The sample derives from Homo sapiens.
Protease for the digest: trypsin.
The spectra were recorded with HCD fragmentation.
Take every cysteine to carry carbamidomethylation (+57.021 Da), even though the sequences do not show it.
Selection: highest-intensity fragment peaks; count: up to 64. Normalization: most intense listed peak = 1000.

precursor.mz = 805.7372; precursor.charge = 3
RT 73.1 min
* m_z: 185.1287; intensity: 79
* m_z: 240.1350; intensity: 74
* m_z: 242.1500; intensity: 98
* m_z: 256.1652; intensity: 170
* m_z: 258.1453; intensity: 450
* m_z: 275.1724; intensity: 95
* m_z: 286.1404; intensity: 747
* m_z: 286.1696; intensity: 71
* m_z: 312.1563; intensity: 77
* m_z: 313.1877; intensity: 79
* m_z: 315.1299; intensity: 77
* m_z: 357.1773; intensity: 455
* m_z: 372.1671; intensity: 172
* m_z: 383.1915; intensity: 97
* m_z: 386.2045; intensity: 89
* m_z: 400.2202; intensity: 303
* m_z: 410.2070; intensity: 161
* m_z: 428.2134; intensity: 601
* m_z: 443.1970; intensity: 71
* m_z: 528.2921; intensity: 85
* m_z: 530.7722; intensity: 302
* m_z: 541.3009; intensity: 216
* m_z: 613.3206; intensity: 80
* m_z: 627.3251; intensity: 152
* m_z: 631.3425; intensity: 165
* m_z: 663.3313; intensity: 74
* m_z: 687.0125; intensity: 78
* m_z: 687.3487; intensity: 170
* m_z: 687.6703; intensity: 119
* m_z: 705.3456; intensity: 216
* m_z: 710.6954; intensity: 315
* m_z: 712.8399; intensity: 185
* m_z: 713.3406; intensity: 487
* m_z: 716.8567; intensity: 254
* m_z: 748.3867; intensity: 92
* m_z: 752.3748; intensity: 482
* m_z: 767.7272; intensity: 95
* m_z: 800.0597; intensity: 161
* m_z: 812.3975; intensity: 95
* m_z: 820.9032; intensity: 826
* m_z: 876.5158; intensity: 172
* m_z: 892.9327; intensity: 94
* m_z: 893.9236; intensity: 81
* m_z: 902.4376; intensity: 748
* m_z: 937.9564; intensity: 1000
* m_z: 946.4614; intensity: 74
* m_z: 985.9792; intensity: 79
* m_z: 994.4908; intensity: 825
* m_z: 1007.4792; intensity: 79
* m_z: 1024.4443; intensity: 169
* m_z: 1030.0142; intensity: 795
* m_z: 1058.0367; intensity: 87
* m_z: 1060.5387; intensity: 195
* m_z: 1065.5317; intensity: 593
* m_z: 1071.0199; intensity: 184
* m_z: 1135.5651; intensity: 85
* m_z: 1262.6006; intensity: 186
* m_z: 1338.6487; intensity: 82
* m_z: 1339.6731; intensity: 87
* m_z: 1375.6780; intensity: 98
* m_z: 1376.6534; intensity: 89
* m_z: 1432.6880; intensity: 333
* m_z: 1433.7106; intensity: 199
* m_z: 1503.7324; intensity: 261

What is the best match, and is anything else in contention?
DGLAALAYHAGLSDSARDEVQQK
Reliability: secure, 99%

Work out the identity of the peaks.
275.1724 -> y2+ | 631.3425 -> y5+ | 1060.5387 -> y9+ | 530.7722 -> y9++ | 1262.6006 -> y11+ | 1375.6780 -> y12+ | 1432.6880 -> y13+ | 716.8567 -> y13++ | 1503.7324 -> y14+ | 752.3748 -> y14++ | 820.9032 -> y15++ | 902.4376 -> y16++ | 937.9564 -> y17++ | 994.4908 -> y18++ | 1030.0142 -> y19++ | 1065.5317 -> y20++ | 710.6954 -> y20+++ | 748.3867 -> y21+++ | 286.1404 -> b3+ | 357.1773 -> b4+ | 428.2134 -> b5+ | 541.3009 -> b6+ | 892.9327 -> b18++ | 1071.0199 -> b21++ | 386.2045 -> y3-NH3+ | 812.3975 -> y15-NH3++ | 893.9236 -> y16-NH3++ | 985.9792 -> y18-NH3++ | 410.2070 -> b5-H2O+ | 712.8399 -> b15-H2O++ | 258.1453 -> a3+ | 400.2202 -> a5+ | 800.0597 -> precursor-NH3+++ | 185.1287 -> internal LA | 242.1500 -> internal GLA | 256.1652 -> internal LAA | 313.1877 -> internal GLAA | 372.1671 -> internal AYH